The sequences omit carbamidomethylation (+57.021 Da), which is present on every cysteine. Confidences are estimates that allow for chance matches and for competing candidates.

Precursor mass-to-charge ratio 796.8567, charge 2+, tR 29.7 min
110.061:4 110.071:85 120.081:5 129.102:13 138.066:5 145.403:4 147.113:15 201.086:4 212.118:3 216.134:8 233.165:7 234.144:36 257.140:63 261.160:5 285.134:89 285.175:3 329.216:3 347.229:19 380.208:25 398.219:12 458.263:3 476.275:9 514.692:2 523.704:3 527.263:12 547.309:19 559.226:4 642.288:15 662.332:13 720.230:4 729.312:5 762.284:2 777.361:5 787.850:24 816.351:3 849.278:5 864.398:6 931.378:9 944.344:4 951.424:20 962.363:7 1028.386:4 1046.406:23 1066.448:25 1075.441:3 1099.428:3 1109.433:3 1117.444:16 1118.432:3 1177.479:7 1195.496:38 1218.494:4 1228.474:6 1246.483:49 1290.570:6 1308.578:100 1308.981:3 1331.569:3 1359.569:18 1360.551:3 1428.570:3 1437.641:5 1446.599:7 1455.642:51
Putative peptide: HFLEDSSDDAELSK
How sure: very strong, 99%
Next best: n/a
Modified residues: none | Protein: Septin-4 (Septin4, P28661) | Residues: 23-36 | Taxon: Mus musculus | Precursor neutral mass: 1591.699 Da
Labelled peaks: 110.071 = imm. H, 120.081 = imm. F, 129.102 = y1-18, 147.113 = y1, 201.086 = internal AE, 216.134 = y2-18, 233.165 = internal FL-28, 234.144 = y2, 257.140 = a2, 261.160 = internal FL, 285.134 = b2, 329.216 = y3-18, 347.229 = y3, 380.208 = b3-18, 398.219 = b3, 458.263 = y4-18, 476.275 = y4, 523.704 = b9(2+), 527.263 = b4, 547.309 = y5, 559.226 = b10(2+), 642.288 = b5, 662.332 = y6, 729.312 = b6, 777.361 = y7, 787.850 = prec-18(2+), 816.351 = b7, 864.398 = y8, 931.378 = b8, 951.424 = y9, 1028.386 = b9-18, 1046.406 = b9, 1066.448 = y10, 1099.428 = b10-18, 1117.444 = b10, 1177.479 = y11-18, 1195.496 = y11, 1218.494 = a11, 1228.474 = b11-18, 1246.483 = b11, 1290.570 = y12-18, 1308.578 = y12, 1331.569 = a12, 1359.569 = b12, 1437.641 = y13-18, 1446.599 = b13, 1455.642 = y13

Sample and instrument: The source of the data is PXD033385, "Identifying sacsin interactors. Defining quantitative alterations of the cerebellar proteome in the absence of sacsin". The study's record names Homo sapiens and Mus musculus. Conditions of this sample: strain: C57BL/6; material: cerebellum; genotype: Sacs knockout; extract: whole tissue lysate (8 M urea); method: Orbitrap Exploris 480. Protease for the digest: trypsin. The data were collected using HCD fragmentation.